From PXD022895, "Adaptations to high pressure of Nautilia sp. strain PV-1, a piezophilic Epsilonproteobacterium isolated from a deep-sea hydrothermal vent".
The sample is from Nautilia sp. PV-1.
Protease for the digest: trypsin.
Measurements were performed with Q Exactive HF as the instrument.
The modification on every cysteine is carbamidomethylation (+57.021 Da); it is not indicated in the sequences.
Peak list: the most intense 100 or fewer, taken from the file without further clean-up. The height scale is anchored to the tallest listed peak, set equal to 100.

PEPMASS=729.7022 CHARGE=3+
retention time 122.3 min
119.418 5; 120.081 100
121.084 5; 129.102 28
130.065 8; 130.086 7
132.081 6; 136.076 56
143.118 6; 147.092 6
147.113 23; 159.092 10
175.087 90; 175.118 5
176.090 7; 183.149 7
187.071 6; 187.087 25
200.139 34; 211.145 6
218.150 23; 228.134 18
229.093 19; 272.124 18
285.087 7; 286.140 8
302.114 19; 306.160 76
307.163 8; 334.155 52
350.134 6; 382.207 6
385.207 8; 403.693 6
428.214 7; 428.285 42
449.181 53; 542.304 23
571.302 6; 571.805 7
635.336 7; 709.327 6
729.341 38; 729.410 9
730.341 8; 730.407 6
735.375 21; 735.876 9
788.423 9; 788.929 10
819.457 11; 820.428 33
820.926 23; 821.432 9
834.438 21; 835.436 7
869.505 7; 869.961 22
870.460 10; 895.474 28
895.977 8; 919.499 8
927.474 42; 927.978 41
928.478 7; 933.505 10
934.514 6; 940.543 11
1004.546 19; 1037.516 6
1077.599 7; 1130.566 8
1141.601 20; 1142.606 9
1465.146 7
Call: FWDVGIAEQHAVTSM(ox)APLAK
Reliability: secure, 99%
Chemical formula: C99H151N25O29S | Precursor mass error: +0.8 ppm | Intensity explained: 68% | Cleavages seen: 12 of 19 | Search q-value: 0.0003 | Measured neutral mass: 2186.085 Da
Annotated peaks: 120.081 = imm. F, 306.160 = a(2), 449.181 = b(3), 334.155 = b(2), 428.285 = y(4), 927.474 = y(18)^2, 927.978 = y(18)^2 13C, 200.139 = y(2)-18, 820.428 = y(16)^2, 129.102 = y(1)-18, 895.474 = y(18)-64^2, 820.926 = y(16)^2 13C, 147.113 = y(1), 218.150 = y(2), 869.961 = y(17)^2, 735.375 = y(14)^2, 834.438 = y(8), 1141.601 = y(11), 1004.546 = y(10), 302.114 = WD internal, 272.124 = DVG internal, 940.543 = y(10)-64, 788.929 = y(16)-64^2 13C, 870.460 = y(17)^2 13C, 159.092 = imm. W, 933.505 = y(9), 1142.606 = y(11) 13C, 735.876 = y(14)^2 13C, 821.432 = y(16)^2 13C2, 788.423 = y(16)-64^2, 385.207 = DVGI internal, 307.163 = a(2) 13C, 895.977 = y(18)-64^2 13C, 571.805 = y(11)^2 13C, 635.336 = y(12)^2, 183.149 = PL-28 internal, 130.086 = y(1)-17, 928.478 = y(18)^2 13C2, 1077.599 = y(11)-64, 869.505 = y(9)-64, 835.436 = y(8) 13C, 934.514 = y(9) 13C, 571.302 = y(11)^2, 211.145 = PL internal, 121.084 = imm. F 13C